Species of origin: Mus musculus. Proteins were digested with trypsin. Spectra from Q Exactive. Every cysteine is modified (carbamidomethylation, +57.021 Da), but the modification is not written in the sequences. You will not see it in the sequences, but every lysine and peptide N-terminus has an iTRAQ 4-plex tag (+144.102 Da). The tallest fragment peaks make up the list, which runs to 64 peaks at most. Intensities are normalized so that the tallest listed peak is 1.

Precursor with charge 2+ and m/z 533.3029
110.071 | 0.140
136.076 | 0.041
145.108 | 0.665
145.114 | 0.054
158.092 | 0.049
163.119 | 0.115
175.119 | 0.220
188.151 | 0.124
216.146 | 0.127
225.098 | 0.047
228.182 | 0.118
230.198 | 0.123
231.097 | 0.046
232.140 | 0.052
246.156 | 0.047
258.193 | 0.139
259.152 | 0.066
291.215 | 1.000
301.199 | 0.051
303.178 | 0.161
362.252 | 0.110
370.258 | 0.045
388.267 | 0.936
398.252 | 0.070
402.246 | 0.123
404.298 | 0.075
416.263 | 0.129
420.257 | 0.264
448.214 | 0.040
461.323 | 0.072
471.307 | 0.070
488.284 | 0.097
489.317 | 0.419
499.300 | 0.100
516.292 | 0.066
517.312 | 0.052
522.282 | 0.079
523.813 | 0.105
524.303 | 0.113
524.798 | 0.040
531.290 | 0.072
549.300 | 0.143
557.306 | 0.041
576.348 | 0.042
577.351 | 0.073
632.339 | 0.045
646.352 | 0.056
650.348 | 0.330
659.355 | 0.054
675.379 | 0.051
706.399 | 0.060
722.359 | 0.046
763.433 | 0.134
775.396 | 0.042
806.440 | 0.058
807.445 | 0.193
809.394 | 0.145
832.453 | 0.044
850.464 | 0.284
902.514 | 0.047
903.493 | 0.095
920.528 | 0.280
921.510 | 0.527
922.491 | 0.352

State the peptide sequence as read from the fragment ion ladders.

The uncharged mass of the precursor at m/z 533.3029 (2+) is 1064.591 Da.

y series (read from the C-terminus; start 19.018, water plus a proton):
y1 291.215: +272.197 = K(+144.10)
y2 420.257: +129.042 = E
y3 549.300: +129.043 = E
y4 650.348: +101.048 = T
y5 763.433: +113.085 = L/I
y6 850.464: +87.031 = S
Beyond the last y ion, up to the whole peptide (MH+): 215.13 = A with the terminal +144.10

b ions: N-terminus first, starting mass one proton (1.007):
b1 216.146: +215.139 = A with the terminal +144.10
b2 303.178: +87.032 = S
b3 416.263: +113.085 = L/I
b4 517.312: +101.049 = T
b5 646.352: +129.040 = E
b6 775.396: +129.044 = E
MH+ - H2O - last b ion: 272.19 = K(+144.10)

matched_peptide = ASLTEEK; calculated_mass = 1064.596 Da. Caveat: nothing in these steps tells L from I.

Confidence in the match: 99%
Peak identities: 145.108 (intact tag), 188.151 (a1), 216.146 (b1), 231.097 (TE internal), 291.215 (y1), 303.178 (b2), 388.267 (a3), 398.252 (b3-H2O), 402.246 (y2-H2O), 416.263 (b3), 420.257 (y2), 489.317 (a4), 499.300 (b4-H2O), 517.312 (b4), 524.303 (parent-H2O++), 531.290 (y3-H2O), 549.300 (y3), 632.339 (y4-H2O), 646.352 (b5), 650.348 (y4), 763.433 (y5), 775.396 (b6), 832.453 (y6-H2O), 850.464 (y6)